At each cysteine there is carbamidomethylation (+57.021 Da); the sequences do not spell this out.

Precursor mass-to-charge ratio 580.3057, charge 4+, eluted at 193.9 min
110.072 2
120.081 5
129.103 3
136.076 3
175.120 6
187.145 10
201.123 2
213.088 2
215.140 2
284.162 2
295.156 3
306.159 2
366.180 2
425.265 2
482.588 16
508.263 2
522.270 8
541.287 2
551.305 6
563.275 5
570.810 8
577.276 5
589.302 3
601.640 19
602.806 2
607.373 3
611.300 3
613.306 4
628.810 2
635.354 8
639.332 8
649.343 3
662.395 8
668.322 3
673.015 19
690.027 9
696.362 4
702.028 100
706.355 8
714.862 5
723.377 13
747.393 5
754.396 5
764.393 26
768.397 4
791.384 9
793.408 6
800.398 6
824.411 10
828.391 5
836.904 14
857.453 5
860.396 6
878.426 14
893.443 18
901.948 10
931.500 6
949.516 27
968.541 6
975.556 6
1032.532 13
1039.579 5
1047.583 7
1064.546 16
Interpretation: TLSTILEDLRGNSTLDEERR
Confidence: highly likely
Chemical formula: C95H164N30O37
Calculated mass: 2317.1874 Da
Mass error: +2.7 ppm
Explained intensity: 48%
Bonds covered: 7 of 19
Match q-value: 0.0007
Protein match: Microtubule-binding protein, putative (BN1205_001850, B6KHK8)
Organism: Toxoplasma gondii
Precursor neutral mass: 2317.194 Da
Order taken from the database: T1-L2, L6-D8, L9-D16, E17-R19
Explained peaks:
175.120: y1
589.302: y4
295.156: y4²⁺
723.377: y12²⁺
482.588: y12³⁺
901.948: y15²⁺
601.640: y15³⁺
639.332: y16³⁺
673.015: y17³⁺
702.028: y18³⁺
215.140: b2
800.398: y6-NH3
714.862: y12-NH3²⁺
836.904: y14-NH3²⁺
893.443: y15-NH3²⁺
284.162: b3-H2O
968.541: b9-H2O
187.145: a2
201.123: internal LS
Probable second peptide in the scan: RFGFAPDSVELFAER, 3+, precursor 580.96. Ions: y4 522.270, y5 635.354, y6 764.393, b7 791.384

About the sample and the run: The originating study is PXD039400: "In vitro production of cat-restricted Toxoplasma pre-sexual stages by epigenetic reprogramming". The study's record names Homo sapiens and Toxoplasma gondii RH. Experimental condition: strain: RH AP2XII-1 mAID / AP2XI-2 mAID; material: infected human foreskin fibroblast cells; genotype: AP2XII-1 and AP2XI-2 conditional double knockdown (auxin-inducible degron); treatment: indole-3-acetic acid (AP2 depletion); time: 48 h; medium: DMEM with 10% fetal bovine serum. The protease used was trypsin. Instrument for these spectra: Q Exactive HF.